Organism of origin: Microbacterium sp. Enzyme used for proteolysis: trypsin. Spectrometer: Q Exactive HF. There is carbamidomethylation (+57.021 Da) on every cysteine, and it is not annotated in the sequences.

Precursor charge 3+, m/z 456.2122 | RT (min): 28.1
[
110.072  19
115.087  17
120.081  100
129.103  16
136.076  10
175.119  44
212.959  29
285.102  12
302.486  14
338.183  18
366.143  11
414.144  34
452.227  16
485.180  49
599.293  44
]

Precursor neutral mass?
With 1.00728 as the proton mass, (m/z − 1.00728) × 3 = 1365.615 Da.

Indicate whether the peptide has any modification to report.
Yes. Mods: oxidation on M1.

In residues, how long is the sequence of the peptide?
11 residues long.

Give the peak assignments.
175.119 (y1 +R), 338.183 (y2 +Y), 452.227 (y3 +N), 599.293 (y4 +F), 285.102 (b2 +M(+15.99)H), 414.144 (b3 +E), 485.180 (b4 +A), 110.072 (imm. H), 120.081 (imm. F), 136.076 (imm. Y)

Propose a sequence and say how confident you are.
M(+15.99)HEAPSVFNYR
How sure: very strong, 99%
Runners-up: none

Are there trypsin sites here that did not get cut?
None present.

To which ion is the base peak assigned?
The m/z 120.081 peak is imm. F, meaning the immonium ion of phenylalanine.

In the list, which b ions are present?
b2, b3 and b4.